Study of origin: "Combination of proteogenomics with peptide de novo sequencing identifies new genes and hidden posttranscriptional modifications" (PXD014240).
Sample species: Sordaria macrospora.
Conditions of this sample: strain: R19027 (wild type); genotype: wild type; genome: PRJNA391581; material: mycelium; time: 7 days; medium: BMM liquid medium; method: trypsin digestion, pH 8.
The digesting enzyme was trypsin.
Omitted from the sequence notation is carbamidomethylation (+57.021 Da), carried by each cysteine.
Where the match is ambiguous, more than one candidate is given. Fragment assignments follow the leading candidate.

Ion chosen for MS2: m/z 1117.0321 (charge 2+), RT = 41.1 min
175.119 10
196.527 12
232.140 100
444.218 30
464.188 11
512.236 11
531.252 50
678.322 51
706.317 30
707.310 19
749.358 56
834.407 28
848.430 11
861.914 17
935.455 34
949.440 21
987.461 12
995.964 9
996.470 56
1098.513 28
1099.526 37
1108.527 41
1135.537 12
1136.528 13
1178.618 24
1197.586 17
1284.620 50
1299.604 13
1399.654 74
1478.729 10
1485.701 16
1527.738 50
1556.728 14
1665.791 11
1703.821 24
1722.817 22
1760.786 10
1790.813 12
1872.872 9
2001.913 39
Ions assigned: 175.119 y1+, 232.140 y2+, 444.218 y4+, 512.236 b5+, 531.252 y5+, 678.322 y6+, 706.317 b7+, 749.358 y7+, 834.407 b8+, 848.430 y8+, 935.455 y9+, 949.440 b9+, 987.461 y19-NH3++, 995.964 y19++, 1098.513 y10+, 1099.526 y10+ 13C, 1108.527 precursor-NH3++, 1135.537 b11+, 1197.586 y11+, 1284.620 y12+, 1399.654 y13+, 1527.738 y14+, 1703.821 y16-H2O+, 2001.913 b19+
Candidate peptides:
  LEGPDGHKDSVYSVAFSPDGR (99%)
Monoisotopic mass: 2232.0447 Da
Intensity explained: 75%
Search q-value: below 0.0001
Protein: Transcriptional repressor Tup1 N-terminal domain-containing protein (SMACR_07111, A0A8S8ZQ94)
Position in protein: 467-487
Order taken from the database: L1-E2, G3-D5, G6-H7, P18-D19